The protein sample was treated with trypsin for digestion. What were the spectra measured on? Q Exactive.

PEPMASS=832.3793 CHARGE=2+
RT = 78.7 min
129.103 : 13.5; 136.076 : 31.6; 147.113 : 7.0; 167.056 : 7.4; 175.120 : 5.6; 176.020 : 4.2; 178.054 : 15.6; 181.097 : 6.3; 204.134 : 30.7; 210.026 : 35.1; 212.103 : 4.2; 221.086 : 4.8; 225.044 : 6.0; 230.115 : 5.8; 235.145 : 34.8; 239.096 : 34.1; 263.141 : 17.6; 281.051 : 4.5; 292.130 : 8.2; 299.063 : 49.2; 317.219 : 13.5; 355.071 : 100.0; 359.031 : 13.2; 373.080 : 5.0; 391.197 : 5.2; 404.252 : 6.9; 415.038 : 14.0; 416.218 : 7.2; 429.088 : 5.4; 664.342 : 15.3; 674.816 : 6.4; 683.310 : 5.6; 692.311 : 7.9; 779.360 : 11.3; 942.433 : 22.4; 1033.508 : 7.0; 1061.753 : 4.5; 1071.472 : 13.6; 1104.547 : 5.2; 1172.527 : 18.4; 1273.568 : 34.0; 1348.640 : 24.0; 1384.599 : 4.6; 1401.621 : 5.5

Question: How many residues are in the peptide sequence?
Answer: 14 residues long.

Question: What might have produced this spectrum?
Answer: VYQTTEYDMESIGK (confident)

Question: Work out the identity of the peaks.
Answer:
y1-H2O: 129.10
imm. Y: 136.08
y1: 147.11
y2: 204.13
int QT-H2O: 212.10
int QT: 230.12
a2: 235.15
b2: 263.14
int YQ: 292.13
y3: 317.22
b3: 391.20
y4: 404.25
y6: 664.34
y12-H2O^2+: 692.31
y7: 779.36
y8: 942.43
y9: 1071.47
y10: 1172.53
y11: 1273.57
y12-NH3: 1384.60
y12: 1401.62

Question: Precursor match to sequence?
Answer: The theoretical m/z is 832.3796, which gives an error of -0.4 ppm.

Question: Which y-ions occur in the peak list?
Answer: y1, y2, y3, y4, y6, y7, y8, y9, y10, y11 and y12.